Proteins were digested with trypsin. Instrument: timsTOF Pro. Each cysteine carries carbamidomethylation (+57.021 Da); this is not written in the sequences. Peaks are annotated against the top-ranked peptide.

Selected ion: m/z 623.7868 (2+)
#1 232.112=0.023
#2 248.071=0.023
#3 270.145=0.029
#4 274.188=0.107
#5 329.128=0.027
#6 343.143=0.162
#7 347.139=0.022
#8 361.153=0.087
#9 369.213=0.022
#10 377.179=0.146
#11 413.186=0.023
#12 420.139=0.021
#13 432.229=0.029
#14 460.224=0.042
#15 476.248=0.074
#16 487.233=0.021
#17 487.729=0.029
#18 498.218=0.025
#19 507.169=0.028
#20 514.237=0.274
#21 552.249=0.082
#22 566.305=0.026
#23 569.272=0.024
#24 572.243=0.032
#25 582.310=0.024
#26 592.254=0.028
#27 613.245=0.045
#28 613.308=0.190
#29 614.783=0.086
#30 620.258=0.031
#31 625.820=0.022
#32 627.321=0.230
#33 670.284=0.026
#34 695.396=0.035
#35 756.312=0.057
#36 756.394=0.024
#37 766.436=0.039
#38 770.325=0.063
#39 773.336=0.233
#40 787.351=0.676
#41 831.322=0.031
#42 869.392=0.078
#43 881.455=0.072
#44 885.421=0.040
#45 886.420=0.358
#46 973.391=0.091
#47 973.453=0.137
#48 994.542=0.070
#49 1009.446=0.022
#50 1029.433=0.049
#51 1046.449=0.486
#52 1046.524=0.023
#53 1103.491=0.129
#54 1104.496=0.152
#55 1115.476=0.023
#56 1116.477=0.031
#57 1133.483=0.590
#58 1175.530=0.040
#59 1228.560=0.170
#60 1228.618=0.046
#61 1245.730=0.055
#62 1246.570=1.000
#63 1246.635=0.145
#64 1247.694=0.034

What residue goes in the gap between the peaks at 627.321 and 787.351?
The gap equals 160.030 and corresponds to cysteine (C) with carbamidomethylation, which has a residue mass of 160.031.

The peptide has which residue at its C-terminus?
R (arginine).

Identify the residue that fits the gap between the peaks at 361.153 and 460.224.
Peak-to-peak difference 99.071; matches valine (V), residue mass 99.068.

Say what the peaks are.
* 377.179 = y3
* 514.237 = y4
* 627.321 = y5
* 787.351 = y6
* 886.420 = y7
* 1046.449 = y8
* 1133.483 = y9
* 361.153 = b3
* 460.224 = b4
* 620.258 = b5
* 770.325 = y6-NH3
* 869.392 = y7-NH3
* 1029.433 = y8-NH3
* 1115.476 = y9-H2O
* 343.143 = b3-H2O
* 432.229 = a4
* 592.254 = a5
* 614.783 = p-H2O++
* 1246.570 = p
* 248.071 = int SC
* 329.128 = int SCV-H2O
* 347.139 = int SCV
* 420.139 = int CVC
* 507.169 = int SCVC
* 1116.477 = y9-H2O isotope

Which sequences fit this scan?
#1 LSCVCLHSDR - 99%

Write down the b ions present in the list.
b3, b4 and b5.

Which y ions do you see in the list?
y3, y4, y5, y6, y7, y8 and y9.